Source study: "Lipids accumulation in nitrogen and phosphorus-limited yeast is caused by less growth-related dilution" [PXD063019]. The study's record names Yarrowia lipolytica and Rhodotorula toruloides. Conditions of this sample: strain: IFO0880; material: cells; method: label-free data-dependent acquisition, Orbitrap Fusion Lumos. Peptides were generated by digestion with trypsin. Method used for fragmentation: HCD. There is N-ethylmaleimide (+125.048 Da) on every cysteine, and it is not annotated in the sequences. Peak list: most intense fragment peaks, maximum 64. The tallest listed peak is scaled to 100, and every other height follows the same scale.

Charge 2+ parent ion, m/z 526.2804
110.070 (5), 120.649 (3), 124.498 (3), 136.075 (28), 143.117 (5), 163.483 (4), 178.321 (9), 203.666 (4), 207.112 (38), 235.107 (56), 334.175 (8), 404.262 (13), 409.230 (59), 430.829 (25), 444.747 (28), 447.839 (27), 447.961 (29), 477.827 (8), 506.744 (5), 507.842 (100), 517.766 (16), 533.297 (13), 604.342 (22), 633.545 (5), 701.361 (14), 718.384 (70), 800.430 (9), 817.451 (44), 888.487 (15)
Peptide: YAVNAETRK
ID confidence: almost certain, 99%
PTMs: none; Molecular formula: C45H74N14O15; Calculated mass: 1050.5458 Da; Explained intensity: 63%; Bonds covered: 5 of 8; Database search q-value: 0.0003; Observed mass: 1050.546 Da; Residues whose order the peaks leave open: A5-E6, T7-K9
Annotation:
110.070 5 ?
120.649 3 ?
124.498 3 ?
136.075 28 immonium Y
143.117 5 ?
163.483 4 ?
178.321 9 ?
203.666 4 ?
207.112 38 a2
235.107 56 b2
334.175 8 b3
404.262 13 y3
409.230 59 y7 2+
430.829 25 ?
444.747 28 y8 2+
447.839 27 ?
447.961 29 ?
477.827 8 ?
506.744 5 ?
507.842 100 ?
517.766 16 p-NH3 2+
533.297 13 ?
604.342 22 y5
633.545 5 ?
701.361 14 y6-NH3
718.384 70 y6
800.430 9 y7-NH3
817.451 44 y7
888.487 15 y8